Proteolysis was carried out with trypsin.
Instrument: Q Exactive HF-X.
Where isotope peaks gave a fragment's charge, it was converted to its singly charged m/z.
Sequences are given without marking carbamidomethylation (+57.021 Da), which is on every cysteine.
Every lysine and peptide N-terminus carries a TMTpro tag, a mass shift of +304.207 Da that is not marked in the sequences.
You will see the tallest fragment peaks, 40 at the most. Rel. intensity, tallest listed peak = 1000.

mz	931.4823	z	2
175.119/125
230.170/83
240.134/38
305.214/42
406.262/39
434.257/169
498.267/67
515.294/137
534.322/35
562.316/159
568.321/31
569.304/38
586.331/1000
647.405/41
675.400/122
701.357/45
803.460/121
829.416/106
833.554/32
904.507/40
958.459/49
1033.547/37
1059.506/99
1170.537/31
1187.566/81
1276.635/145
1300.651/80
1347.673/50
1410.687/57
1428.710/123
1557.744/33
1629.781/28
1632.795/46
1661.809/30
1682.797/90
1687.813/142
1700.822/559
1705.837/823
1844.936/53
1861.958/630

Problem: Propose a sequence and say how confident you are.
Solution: EQLQTEQDAPAATR
Estimated probability: 0.99

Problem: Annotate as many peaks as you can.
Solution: 175.119 y1 | 240.134 int(APA) | 305.214 intact tag | 406.262 a1 | 434.257 b1 | 498.267 y5-NH3 | 515.294 y5 | 534.322 a2 | 562.316 b2 | 568.321 y6-H2O | 569.304 y6-NH3 | 586.331 y6 | 647.405 a3 | 675.400 b3 | 701.357 y7 | 803.460 b4 | 829.416 y8 | 904.507 b5 | 958.459 y9 | 1033.547 b6 | 1059.506 y10 | 1170.537 y11-NH3 | 1187.566 y11 | 1276.635 b8 | 1300.651 y12 | 1347.673 b9 | 1410.687 y13-H2O | 1428.710 y13 | 1861.958 prec

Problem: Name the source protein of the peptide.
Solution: E3 ubiquitin-protein ligase RNF170 (RNF170, Q96K19), residues 65 to 78.